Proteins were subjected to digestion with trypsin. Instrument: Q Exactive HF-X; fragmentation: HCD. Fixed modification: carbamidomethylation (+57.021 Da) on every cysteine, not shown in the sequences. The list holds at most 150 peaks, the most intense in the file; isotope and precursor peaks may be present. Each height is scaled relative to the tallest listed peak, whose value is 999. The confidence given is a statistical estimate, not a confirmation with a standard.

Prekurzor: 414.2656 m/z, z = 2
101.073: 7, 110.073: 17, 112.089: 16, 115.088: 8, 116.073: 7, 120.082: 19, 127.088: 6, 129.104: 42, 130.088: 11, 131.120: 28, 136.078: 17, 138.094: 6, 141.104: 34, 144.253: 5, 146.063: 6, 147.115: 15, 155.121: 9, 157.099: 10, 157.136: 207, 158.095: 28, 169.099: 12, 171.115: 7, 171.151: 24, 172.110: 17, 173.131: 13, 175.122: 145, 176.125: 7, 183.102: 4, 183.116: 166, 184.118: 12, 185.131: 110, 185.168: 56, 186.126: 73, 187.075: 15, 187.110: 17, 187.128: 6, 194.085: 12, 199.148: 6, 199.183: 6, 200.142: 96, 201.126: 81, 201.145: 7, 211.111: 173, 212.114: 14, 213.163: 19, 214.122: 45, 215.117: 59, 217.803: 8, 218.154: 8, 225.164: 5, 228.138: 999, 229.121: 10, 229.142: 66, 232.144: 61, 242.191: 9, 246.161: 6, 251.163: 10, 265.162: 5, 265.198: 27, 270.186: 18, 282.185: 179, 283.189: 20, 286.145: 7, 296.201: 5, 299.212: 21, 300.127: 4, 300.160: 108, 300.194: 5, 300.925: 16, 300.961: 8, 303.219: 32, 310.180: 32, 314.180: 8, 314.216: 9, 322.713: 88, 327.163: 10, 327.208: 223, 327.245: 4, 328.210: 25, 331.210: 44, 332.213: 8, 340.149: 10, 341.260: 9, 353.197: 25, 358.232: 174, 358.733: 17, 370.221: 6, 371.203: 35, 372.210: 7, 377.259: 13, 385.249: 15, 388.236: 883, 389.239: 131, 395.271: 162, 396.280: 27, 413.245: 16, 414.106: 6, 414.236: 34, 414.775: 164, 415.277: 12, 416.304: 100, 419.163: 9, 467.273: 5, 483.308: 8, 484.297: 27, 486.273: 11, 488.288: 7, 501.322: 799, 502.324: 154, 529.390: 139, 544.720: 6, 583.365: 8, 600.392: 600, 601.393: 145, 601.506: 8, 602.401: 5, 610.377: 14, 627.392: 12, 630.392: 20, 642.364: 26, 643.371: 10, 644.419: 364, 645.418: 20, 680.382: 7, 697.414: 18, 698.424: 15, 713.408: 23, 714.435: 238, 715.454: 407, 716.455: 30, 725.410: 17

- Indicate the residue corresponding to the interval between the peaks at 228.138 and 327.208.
  Difference 99.070, in line with valine (V) (residue mass 99.068).

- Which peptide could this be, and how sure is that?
  LNVIGVGR
Confidence: 99%

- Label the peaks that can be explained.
  112.089 immonium R-NH3, 129.104 internal GV-CO, 157.099 internal GV, 158.095 y1-NH3, 171.115 internal IG, 175.122 y1, 176.125 y1 iso1, 185.168 internal VI-CO, 186.126 internal NV-CO, 187.128 internal NV-CO iso1, 200.142 a2, 201.145 a2 iso1, 211.111 b2-NH3, 212.114 b2-NH3 iso1, 213.163 internal VI, 214.122 internal NV, 215.117 y2-NH3, 228.138 b2, 229.142 b2 iso1, 232.144 y2, 251.163 y5(2+), 270.186 internal VIG, 299.212 a3, 310.180 b3-NH3, 327.208 b3, 328.210 b3 iso1, 331.210 y3, 332.213 y3 iso1, 388.236 y4, 389.239 y4 iso1, 484.297 y5-NH3, 501.322 y5, 502.324 y5 iso1, 583.365 y6-NH3, 600.392 y6, 601.393 y6 iso1, 602.401 y6 iso2, 697.414 y7-NH3, 714.435 y7

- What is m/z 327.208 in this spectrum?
  The peak at m/z 327.208 is b3: the first 3 residues (LNV), charge 1+.

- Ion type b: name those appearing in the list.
  b2 and b3.

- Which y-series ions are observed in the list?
  y1, y2, y3, y4, y5, y6 and y7.

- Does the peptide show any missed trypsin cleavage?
  No site was missed.